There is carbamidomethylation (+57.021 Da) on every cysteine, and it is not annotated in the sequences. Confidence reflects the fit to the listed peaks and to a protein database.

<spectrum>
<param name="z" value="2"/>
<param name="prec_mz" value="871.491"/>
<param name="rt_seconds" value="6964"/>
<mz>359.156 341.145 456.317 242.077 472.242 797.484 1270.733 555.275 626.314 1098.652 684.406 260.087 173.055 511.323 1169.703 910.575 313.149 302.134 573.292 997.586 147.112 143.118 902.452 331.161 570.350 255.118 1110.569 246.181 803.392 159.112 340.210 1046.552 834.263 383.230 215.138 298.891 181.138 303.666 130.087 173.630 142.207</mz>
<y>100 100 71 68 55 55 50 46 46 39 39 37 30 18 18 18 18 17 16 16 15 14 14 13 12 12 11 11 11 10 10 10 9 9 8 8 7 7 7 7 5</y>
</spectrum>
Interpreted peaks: 130.087 -> y1-17, 147.112 -> y1, 173.055 -> b1, 215.138 -> int LT, 242.077 -> b2-18, 246.181 -> y2, 260.087 -> b2, 331.161 -> a3, 341.145 -> b3-18, 359.156 -> b3, 456.317 -> y4, 472.242 -> b4, 555.275 -> b5-18, 570.350 -> y5, 573.292 -> b5, 626.314 -> b6-18, 684.406 -> y6, 797.484 -> y7, 910.575 -> y8, 997.586 -> y9, 1098.652 -> y10, 1169.703 -> y11, 1270.733 -> y12
Rank 1: [+43.0058]-ESVLTATSILNNPIVK
Est. probability: 99%
Modifications: carbamylation on the N-terminus | Matched intensity: 81% | Bonds covered: 14 of 15 | Observed mass: 1740.967 Da | Residues the ladder does not order: P13-I14

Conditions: The analysed material came from Homo sapiens. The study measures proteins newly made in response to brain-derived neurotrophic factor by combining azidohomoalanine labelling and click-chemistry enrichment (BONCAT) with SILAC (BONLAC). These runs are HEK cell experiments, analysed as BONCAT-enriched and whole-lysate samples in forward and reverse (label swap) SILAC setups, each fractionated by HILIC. Conditions of this sample: material: cultured cells; fraction: HILIC fraction 10. Enzyme: trypsin. Fragmentation method: HCD.